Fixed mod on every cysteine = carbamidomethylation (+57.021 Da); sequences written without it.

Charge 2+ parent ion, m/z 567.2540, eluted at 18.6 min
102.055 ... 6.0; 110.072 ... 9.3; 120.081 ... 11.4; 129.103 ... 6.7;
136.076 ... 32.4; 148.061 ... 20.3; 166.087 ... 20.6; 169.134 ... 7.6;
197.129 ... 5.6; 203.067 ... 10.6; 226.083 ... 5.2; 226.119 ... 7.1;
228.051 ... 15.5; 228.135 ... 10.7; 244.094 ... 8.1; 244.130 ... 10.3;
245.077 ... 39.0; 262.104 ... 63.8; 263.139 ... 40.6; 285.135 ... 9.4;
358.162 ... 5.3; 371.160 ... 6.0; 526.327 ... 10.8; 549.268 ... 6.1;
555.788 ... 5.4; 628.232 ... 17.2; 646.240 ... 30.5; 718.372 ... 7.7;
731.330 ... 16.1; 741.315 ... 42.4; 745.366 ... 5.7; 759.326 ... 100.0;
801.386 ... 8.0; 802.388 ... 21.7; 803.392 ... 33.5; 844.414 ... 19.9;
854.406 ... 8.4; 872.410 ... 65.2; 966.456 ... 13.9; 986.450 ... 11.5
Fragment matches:
| m/z | ion |
|---|---|
| 148.061 | y1 |
| 262.104 | y2 |
| 285.135 | b2 |
| 646.240 | b6 |
| 759.326 | b7 |
| 872.410 | b8 |
| 986.450 | b9 |
| 244.094 | y2-18 |
| 245.077 | y2-17 |
| 358.162 | y3-17 |
| 628.232 | b6-18 |
| 741.315 | b7-18 |
| 371.160 | b7-18^2 |
| 854.406 | b8-18 |
| 731.330 | a7 |
| 844.414 | a8 |
| 228.135 | int IN |
| 102.055 | imm. E |
| 110.072 | imm. H |
| 120.081 | imm. F |
First choice: HFCGGSLINE
Probability: 0.99
Not ruled out: none in contention
Mods: only the fixed ones
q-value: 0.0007
Termini: one end was not made by the enzyme

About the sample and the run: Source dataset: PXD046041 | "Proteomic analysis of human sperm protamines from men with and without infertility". The sample was taken from Homo sapiens. Proteins were subjected to digestion with chymotrypsin. The instrument was Orbitrap Fusion Lumos.